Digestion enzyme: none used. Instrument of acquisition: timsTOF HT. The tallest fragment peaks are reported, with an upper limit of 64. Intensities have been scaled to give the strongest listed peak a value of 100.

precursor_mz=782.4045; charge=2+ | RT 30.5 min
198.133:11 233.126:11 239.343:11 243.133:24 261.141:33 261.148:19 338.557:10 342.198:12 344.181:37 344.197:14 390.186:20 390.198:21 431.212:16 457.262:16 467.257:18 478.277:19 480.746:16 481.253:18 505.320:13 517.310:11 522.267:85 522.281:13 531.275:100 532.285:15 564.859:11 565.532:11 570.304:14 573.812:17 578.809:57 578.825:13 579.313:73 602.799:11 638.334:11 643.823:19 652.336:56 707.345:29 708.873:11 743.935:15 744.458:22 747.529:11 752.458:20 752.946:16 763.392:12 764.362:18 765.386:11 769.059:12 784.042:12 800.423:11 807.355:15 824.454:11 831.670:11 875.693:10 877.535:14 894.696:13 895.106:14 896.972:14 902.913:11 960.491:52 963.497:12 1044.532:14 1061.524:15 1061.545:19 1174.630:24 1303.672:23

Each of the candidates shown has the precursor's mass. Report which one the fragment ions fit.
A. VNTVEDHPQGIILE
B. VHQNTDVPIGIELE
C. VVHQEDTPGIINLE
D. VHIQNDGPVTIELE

The answer is D.

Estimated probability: 99%
Ions assigned:
y2-18 243.133
y2 261.141
int(TIE) 344.181
y3 390.186
b8^2 431.212
int(TIEL) 457.262
b4 478.277
b9^2 480.746
b10-18^2 522.267
b10^2 531.275
b11-18^2 578.809
b11-18^2 13C 579.313
b12-17^2 643.823
b12^2 652.336
b6 707.345
b13^2 708.873
b7 764.362
b9 960.491
b10 1061.545
b11 1174.630
b12 1303.672